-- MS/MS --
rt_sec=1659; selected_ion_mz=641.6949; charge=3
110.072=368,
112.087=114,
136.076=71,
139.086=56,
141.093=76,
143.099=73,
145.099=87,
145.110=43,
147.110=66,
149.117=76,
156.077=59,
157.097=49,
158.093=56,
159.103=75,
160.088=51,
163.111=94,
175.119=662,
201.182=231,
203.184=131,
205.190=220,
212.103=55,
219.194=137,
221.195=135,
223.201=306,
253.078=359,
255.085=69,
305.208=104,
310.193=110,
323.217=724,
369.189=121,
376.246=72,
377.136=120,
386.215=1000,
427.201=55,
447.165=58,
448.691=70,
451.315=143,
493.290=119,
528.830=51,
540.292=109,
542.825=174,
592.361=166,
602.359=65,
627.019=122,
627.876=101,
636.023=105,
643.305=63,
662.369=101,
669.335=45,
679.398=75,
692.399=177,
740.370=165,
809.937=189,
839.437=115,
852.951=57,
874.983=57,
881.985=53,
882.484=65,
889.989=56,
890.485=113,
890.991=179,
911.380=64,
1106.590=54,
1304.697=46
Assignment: [+304.2054]-ASRPTPAVVAEIHDR [almost certain]
Modified residues: an iTRAQ 8-plex tag on the N-terminus; Calculated mass: 1922.0641 Da; Mass error: -0.6 ppm; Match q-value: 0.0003; Organism: Penaeus vannamei; Stretches of unproven order: S2-R3, P4-T5, P6-A7, H13-D14
Ion assignments: y1 at 175.119; y3 at 427.201; y4 at 540.292; y5 at 669.335; y6 at 740.370; y7 at 839.437; y10 at 1106.590; y12 at 1304.697; b1 at 376.246; b3++ at 310.193; b7++ at 493.290; b8++ at 542.825; b9++ at 592.361; b10++ at 627.876; b11++ at 692.399; b14++ at 874.983; y1-NH3 at 158.093; b3-NH3 at 602.359; p-NH3+++ at 636.023; imm H at 110.072; imm R-NH3 at 112.087

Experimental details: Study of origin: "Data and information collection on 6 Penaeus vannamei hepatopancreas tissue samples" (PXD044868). This one is from Penaeus vannamei. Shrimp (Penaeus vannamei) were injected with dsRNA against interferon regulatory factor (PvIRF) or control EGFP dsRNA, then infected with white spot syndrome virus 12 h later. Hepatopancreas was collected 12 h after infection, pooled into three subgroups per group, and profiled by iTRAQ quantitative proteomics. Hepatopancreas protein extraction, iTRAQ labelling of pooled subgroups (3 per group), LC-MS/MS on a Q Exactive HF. Experimental condition: material: hepatopancreas; treatment: white spot syndrome virus infection; time: 12 h post infection. Protease used: trypsin. What were the spectra measured on? Q Exactive HF.